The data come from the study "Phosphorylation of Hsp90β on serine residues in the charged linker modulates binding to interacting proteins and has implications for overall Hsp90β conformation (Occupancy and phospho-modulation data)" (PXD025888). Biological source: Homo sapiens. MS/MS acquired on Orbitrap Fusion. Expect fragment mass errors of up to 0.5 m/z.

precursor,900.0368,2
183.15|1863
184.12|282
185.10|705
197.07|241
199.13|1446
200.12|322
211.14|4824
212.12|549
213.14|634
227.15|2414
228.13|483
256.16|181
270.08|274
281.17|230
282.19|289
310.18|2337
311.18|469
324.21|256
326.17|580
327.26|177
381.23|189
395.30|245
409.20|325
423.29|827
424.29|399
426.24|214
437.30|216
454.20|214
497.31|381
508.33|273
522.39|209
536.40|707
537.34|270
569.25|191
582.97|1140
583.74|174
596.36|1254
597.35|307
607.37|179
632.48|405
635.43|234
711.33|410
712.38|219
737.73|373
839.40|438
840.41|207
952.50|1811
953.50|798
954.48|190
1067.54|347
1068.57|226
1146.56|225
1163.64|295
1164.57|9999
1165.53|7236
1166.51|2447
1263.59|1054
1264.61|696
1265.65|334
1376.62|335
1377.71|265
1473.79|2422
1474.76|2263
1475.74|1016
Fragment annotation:
185.10 y1 +R[+10.0083]
426.24 y3 +QL
497.31 y4 +A
596.36 y5 +V
711.33 y6 +D
839.40 y7 +Q
952.50 y8 +L
1067.54 y9 +D
1164.57 y10 +P
582.97 y10(2+)
1263.59 y11 +V
632.48 y11(2+)
1376.62 y12 +L
1473.79 y13 +P
227.15 b2 +LL
326.17 b3 +V
423.29 b4 +P
536.40 b5 +L
635.43 b6 +V
281.17 y2-NH3
409.20 y3-NH3
1146.56 y10-H2O
199.13 a2
395.30 a4
508.33 a5
537.34 b5 13C
597.35 y5 13C
712.38 y6 13C
840.41 y7 13C
953.50 y8 13C
1068.57 y9 13C
1165.53 y10 13C
1264.61 y11 13C
1377.71 y12 13C
1474.76 y13 13C
Shortlist:
1. LLVPLVPDLQDVAQLR[+10.0083]: 99%
PTMs: a heavy SILAC label on R16
Formula: C76[13C]6H141N17[15N]4O23
Calculated monoisotopic mass: 1798.0592 Da
Intensity explained: 68%
Source protein: Extended synaptotagmin-1 (ESYT1, Q9BSJ8)
Residues: 308-323
Measured neutral mass: 1798.059 Da
Residues whose order the peaks leave open: Q14-L15